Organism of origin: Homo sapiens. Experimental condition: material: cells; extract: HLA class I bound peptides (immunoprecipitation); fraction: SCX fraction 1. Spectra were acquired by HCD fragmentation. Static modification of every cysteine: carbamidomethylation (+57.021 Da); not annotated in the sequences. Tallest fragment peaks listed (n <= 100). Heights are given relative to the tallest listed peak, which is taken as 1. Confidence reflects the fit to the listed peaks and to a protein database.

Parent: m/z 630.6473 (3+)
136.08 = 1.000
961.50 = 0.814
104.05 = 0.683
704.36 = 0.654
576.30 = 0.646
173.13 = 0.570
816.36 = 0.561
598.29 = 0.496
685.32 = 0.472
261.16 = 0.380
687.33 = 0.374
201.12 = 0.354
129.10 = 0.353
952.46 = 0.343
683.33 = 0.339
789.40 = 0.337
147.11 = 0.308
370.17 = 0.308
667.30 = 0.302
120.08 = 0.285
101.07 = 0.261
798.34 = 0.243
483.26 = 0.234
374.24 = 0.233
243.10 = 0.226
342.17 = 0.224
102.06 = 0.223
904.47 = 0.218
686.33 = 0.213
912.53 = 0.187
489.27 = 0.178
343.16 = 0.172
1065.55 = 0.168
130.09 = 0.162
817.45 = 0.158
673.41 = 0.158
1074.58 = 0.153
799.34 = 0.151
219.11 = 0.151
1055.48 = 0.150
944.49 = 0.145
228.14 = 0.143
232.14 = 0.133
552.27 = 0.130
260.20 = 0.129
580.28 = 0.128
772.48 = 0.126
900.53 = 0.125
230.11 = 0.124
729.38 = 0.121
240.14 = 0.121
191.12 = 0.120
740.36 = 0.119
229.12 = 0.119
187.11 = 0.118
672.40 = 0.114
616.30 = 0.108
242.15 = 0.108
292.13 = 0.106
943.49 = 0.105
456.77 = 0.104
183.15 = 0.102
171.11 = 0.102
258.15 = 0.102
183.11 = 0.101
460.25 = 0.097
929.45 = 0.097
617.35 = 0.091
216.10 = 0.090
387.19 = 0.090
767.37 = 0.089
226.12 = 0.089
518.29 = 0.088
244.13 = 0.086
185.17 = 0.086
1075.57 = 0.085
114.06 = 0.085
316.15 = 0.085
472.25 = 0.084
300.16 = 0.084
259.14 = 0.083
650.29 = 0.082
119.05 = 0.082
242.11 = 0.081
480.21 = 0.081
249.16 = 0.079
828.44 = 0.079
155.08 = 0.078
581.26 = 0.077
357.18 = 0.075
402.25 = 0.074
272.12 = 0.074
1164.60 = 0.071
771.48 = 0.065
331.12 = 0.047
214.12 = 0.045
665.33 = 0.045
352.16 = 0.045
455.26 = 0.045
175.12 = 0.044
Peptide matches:
1. PGSQLDSMLGSLQSDLNK	99%
Mods: none | Calculated monoisotopic mass: 1888.9200 Da | Precursor mass error: +0.0 ppm | Protein: Paxillin (PXN, P49023) | Position in protein: 330-347 | Protein's organism: Homo sapiens | Measured neutral mass: 1888.920 Da | Order not shown by the fragments: P1-G2
Peaks accounted for:
- 101.07: Imm-Q
- 104.05: Imm-M
- 129.10: y1-18
- 130.09: y1-17
- 147.11: y1
- 155.08: b2
- 171.11: internal LG
- 173.13: internal SL-28
- 183.11: internal SL-18
- 201.12: internal SL
- 214.12: a3
- 216.10: internal SQ
- 228.14: internal LN
- 229.12: internal LD
- 240.14: internal LGS-18
- 242.11: b3
- 242.15: internal QL
- 244.13: y2-17
- 258.15: internal LGS
- 261.16: y2
- 316.15: internal LDS
- 331.12: internal QSD
- 343.16: internal DLN
- 352.16: b4-18
- 357.18: internal QLD
- 370.17: b4
- 374.24: y3
- 455.26: a5
- 472.25: y4-17
- 483.26: b5
- 489.27: y4
- 576.30: y5
- 580.28: b6-18
- 581.26: b6-17
- 598.29: b6
- 667.30: b7-18
- 685.32: b7
- 687.33: y6-17
- 704.36: y6
- 798.34: b8-18
- 799.34: b8-17
- 816.36: b8
- 817.45: y7
- 904.47: y8
- 929.45: b9
- 943.49: y9-18
- 961.50: y9
- 1055.48: b11-18
- 1074.58: y10